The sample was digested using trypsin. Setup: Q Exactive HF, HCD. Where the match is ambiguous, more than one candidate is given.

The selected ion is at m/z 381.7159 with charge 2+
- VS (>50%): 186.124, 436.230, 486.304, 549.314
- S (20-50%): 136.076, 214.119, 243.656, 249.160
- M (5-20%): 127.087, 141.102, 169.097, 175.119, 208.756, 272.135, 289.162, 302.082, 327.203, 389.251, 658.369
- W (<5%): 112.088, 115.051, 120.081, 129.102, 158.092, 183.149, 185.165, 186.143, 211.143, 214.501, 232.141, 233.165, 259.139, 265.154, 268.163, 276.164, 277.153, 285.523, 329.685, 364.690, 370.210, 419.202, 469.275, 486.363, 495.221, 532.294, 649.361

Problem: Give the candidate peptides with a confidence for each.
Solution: NVLFGGR - very high

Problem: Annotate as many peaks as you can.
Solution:
112.09 → imm. R-NH3
115.05 → int(GG)
120.08 → imm. F
158.09 → y1-NH3
175.12 → y1
186.12 → a2
214.12 → b2
232.14 → y2
272.14 → y3-NH3
289.16 → y3
327.20 → b3
419.20 → y4-NH3
436.23 → y4
549.31 → y5